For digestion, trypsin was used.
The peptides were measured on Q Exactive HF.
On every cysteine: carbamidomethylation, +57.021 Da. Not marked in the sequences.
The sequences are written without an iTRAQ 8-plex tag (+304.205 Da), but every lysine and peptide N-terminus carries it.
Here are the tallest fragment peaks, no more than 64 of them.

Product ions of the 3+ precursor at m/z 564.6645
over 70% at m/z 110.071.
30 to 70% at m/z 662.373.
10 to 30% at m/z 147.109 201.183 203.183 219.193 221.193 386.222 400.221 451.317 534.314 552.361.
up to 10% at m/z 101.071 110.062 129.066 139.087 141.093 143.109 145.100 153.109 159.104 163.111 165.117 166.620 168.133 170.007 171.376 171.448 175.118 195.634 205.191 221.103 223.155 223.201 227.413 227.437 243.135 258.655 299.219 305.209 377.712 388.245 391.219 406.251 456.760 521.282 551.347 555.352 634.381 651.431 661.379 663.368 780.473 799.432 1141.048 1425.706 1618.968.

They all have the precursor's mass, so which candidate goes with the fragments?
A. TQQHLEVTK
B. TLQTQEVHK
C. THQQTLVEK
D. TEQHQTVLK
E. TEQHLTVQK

It's A: TQQHLEVTK. How many b and y ions match? 10 for A, 1 for B, 3 for C, 2 for D and 2 for E.

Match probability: 0.99
Ions assigned: 451.317 = y1+, 552.361 = y2+, 651.431 = y3+, 780.473 = y4+, 534.314 = b2+, 662.373 = b3+, 799.432 = b4+, 400.221 = b4++, 456.760 = b5++, 521.282 = b6++, 391.219 = b4-H2O++, 634.381 = a3+, 101.071 = imm(Q), 110.071 = imm(H), 305.209 = cleaved tag